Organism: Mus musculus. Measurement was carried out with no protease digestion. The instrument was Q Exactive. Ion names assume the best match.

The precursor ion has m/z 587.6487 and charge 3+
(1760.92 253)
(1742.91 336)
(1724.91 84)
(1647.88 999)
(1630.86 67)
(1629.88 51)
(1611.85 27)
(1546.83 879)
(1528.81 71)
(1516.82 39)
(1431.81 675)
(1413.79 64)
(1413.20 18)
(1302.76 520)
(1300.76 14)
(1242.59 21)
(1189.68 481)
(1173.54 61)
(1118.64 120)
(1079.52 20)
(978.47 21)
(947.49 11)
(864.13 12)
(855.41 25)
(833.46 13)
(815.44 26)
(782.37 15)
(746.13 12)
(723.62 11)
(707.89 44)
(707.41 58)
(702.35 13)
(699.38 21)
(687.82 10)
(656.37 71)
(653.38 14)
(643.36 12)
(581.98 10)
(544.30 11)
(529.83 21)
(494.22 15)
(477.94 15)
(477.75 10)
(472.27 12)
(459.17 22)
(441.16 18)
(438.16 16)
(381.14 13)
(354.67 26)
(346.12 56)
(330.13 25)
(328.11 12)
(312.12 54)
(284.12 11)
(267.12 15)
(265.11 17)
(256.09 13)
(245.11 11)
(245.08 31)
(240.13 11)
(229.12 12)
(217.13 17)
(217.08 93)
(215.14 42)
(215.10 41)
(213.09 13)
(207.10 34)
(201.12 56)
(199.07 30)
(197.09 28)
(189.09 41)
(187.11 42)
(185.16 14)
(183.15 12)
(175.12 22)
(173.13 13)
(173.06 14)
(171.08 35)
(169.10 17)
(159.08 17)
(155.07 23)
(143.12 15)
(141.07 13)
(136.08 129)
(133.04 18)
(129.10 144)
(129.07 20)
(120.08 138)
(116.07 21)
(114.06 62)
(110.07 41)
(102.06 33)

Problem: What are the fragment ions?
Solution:
1118.64	y_9
1189.68	y_10 +A
1302.76	y_11 +L
1431.81	y_12 +E
477.94	y_12+++
1546.83	y_13 +D
1647.88	y_14 +T
114.06	b_1 +(+42.01)-A
215.10	b_2 +T
330.13	b_3 +D
459.17	b_4 +E
1413.79	y_12-H2O
707.89	y_12-NH3++
1528.81	y_13-H2O
1629.88	y_14-H2O
1630.86	y_14-NH3
815.44	y_14-H2O++
197.09	b_2-H2O
312.12	b_3-H2O
441.16	b_4-H2O
477.75	b_9-NH3++
187.11	a_2
581.98	precursor-NH3+++
1760.92	precursor
141.07	internal-AS-H2O
159.08	internal-AS
173.13	internal-LS-CO
189.09	internal-TD-CO
199.07	internal-TD-H2O
201.12	internal-LS
217.08	internal-TD
245.08	internal-DE
328.11	internal-TDE-H2O
346.12	internal-TDE
102.06	Imm-E

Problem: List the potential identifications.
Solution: {"(+42.01)-ATDELASKLSRRLQM": 0.99}